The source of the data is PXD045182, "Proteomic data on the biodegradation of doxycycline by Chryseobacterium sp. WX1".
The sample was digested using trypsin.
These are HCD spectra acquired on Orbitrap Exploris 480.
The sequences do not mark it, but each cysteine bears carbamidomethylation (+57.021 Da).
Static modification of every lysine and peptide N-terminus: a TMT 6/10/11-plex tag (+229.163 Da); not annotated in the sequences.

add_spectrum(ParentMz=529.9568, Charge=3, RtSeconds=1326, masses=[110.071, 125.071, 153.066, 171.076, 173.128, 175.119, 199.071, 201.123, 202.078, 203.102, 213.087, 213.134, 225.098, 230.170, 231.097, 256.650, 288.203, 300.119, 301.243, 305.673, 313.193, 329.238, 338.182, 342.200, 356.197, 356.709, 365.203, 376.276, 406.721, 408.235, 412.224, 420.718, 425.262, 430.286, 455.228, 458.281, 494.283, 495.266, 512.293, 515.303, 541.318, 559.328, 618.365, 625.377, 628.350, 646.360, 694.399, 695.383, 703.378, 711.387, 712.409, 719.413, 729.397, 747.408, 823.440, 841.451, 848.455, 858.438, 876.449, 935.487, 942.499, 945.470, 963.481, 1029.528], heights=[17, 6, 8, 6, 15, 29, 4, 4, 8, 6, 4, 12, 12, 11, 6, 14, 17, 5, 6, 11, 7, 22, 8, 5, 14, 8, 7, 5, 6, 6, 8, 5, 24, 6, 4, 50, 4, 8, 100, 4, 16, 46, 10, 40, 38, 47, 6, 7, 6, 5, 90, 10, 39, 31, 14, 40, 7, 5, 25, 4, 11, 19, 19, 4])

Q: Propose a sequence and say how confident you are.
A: VETSTESLSHLR (99%)

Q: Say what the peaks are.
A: {"110.071": "imm(H)", "173.128": "internal-SL-CO", "175.119": "y1", "201.123": "internal-SL", "203.102": "internal-ET-CO", "213.087": "internal-ET-H2O", "213.134": "y3(2+)", "225.098": "internal-SH", "230.170": "cleaved tag", "231.097": "internal-ET", "256.650": "y4(2+)", "288.203": "y2", "301.243": "a1", "313.193": "y5(2+)", "329.238": "b1", "338.182": "internal-LSH", "356.709": "y6(2+)", "408.235": "y3-NH3", "412.224": "y7-H2O(2+)", "425.262": "y3", "430.286": "a2", "458.281": "b2", "494.283": "y4-H2O", "495.266": "y4-NH3", "512.293": "y4", "541.318": "b3-H2O", "559.328": "b3", "618.365": "a4", "625.377": "y5", "628.350": "b4-H2O", "646.360": "b4", "694.399": "y6-H2O", "695.383": "y6-NH3", "712.409": "y6", "719.413": "a5", "729.397": "b5-H2O", "747.408": "b5", "823.440": "y7-H2O", "841.451": "y7", "848.455": "a6", "858.438": "b6-H2O", "876.449": "b6", "935.487": "a7", "942.499": "y8", "945.470": "b7-H2O", "963.481": "b7", "1029.528": "y9"}

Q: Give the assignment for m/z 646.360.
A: m/z 646.360 is due to b4, that is, the first 4 residues (VETS), charge 1+.

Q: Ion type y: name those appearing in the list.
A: y1, y2, y3, y4, y5, y6, y7, y8 and y9.